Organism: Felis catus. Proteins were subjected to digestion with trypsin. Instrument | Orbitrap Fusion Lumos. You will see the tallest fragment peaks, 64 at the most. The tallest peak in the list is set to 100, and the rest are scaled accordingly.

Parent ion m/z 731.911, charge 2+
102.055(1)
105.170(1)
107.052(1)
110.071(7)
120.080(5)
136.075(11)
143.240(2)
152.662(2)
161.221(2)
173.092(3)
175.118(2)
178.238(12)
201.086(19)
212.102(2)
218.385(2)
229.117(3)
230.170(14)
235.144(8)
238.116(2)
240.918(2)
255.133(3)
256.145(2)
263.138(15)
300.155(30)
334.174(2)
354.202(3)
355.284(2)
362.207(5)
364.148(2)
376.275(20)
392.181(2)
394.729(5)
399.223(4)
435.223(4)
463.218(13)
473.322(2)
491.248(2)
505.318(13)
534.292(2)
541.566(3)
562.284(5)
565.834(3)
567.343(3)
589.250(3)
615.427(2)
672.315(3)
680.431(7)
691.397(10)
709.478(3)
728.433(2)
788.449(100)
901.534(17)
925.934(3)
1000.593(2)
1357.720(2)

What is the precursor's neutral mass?
1461.807 Da, calculated as (m/z − 1.00728) × 2.

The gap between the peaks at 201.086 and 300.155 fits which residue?
With a residue mass of 99.068, valine (V) matches the gap of 99.069.

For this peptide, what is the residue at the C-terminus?
Lysine, i.e. K.

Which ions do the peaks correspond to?
376.275 is y1 +K[TMT6plex] | 505.318 is y2 +E | 691.397 is y3 +W | 788.449 is y4 +P | 901.534 is y5 +I | 1000.593 is y6 +V | 201.086 is b2 +AE | 300.155 is b3 +V | 463.218 is b4 +Y | 562.284 is b5 +V | 173.092 is a2 | 435.223 is a4 | 534.292 is a5 | 229.117 is internal EV | 235.144 is internal VY-CO | 263.138 is internal VY | 362.207 is internal VYV | 392.181 is internal EVY | 491.248 is internal EVYV | 102.055 is imm E | 136.075 is imm Y | 230.170 is cleaved tag

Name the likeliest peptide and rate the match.
AEVYVIPWEK[TMT6plex] (99%)

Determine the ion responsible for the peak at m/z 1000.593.
Peak m/z 1000.593 -> y6: the last 6 residues (VIPWEK), charge 1+.

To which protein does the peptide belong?
Cystatin kininogen-type domain-containing protein (KNG1, A0ABI7ZEX4), residues 353 to 362.